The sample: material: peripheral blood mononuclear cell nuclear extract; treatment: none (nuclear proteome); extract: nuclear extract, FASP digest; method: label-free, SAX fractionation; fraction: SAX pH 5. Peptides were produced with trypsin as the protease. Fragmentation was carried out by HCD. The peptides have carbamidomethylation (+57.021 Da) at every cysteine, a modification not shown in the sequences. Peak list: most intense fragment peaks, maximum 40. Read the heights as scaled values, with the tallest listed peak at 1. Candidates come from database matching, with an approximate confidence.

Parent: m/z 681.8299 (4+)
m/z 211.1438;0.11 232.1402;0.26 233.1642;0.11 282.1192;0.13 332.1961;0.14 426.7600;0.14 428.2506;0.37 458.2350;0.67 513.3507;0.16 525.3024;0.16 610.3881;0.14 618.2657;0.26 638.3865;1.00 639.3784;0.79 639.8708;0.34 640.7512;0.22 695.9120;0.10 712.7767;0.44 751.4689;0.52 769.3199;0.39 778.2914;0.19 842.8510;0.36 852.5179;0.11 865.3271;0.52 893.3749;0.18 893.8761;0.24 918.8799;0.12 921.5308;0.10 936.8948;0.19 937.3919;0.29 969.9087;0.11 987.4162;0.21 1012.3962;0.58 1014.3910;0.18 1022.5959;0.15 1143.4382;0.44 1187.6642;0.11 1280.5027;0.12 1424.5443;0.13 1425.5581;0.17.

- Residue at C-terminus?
  It is arginine (R).

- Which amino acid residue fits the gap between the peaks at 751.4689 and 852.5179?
  Peak-to-peak difference 101.0490; matches threonine (T), residue mass 101.0477.

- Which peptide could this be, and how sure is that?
  KADLPLLTSTFLGSHMFSCCPEGR
ID confidence: 99%

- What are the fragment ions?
  232.1402 (y2+), 458.2350 (y4+), 618.2657 (y5+), 778.2914 (y6+), 865.3271 (y7+), 1012.3962 (y8+), 1143.4382 (y9+), 1280.5027 (y10+), 640.7512 (y10++), 1424.5443 (y12+), 712.7767 (y12++), 769.3199 (y13++), 842.8510 (y14++), 893.3749 (y15++), 936.8948 (y16++), 987.4162 (y17++), 428.2506 (b4+), 525.3024 (b5+), 638.3865 (b6+), 751.4689 (b7+), 852.5179 (b8+), 426.7600 (b8++), 1187.6642 (b11+), 921.5308 (b9-H2O+), 1022.5959 (b10-H2O+), 610.3881 (a6+), 211.1438 (LP internal), 282.1192 (GSH internal), 893.8761 (y15++ 13C), 937.3919 (y16++ 13C), 1425.5581 (y12+ 13C)

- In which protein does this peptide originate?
  Eukaryotic translation initiation factor 2D (EIF2D, P41214), residues 282 to 305.